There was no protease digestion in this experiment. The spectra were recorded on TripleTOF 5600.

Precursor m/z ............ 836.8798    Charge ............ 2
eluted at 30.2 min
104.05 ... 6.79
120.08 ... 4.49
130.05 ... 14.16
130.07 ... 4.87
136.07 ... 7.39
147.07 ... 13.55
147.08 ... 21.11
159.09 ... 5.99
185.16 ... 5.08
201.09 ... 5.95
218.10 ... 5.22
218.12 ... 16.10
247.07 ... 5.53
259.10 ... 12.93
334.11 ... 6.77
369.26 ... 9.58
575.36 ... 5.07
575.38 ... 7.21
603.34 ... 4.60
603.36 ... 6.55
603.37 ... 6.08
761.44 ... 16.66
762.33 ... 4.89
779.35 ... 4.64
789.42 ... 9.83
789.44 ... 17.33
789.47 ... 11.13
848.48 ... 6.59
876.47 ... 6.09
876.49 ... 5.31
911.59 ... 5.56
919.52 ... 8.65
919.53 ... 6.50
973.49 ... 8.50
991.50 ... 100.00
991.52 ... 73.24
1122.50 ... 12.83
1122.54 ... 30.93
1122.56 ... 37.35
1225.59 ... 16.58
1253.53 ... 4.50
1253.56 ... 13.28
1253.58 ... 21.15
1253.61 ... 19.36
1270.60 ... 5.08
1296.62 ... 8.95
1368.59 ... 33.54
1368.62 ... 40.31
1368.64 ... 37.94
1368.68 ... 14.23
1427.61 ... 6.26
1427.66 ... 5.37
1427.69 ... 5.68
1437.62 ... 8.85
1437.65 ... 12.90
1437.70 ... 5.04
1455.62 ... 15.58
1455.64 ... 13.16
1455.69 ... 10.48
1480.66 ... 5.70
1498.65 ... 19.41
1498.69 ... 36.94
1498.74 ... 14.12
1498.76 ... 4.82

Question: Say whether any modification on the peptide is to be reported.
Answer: The answer is no.

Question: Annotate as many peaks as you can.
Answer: y1 +Q 147.08 | y2 +A 218.12 | b3 +LVR 369.26 | b5 +SF 603.36 | b6 +W 789.44 | b7 +S 876.47 | b8 +D 991.50 | b9 +M 1122.54 | b10 +M 1253.58 | b11 +D 1368.62 | b12 +S 1455.64 | y1-NH3 130.05 | y2-NH3 201.09 | b8-H2O 973.49 | b12-H2O 1437.62 | a2 185.16 | a5 575.36 | a6 761.44 | a7 848.48 | a10 1225.59 | a12 1427.66 | internal-SDM 334.11 | imm. M 104.05 | imm. F 120.08 | imm. W 159.09

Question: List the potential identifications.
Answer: LVRSFWSDMMDSAQ [99%]

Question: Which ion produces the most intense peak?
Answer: The ion at m/z 991.50 is b8, corresponding to the first 8 residues (LVRSFWSD), charge 1+.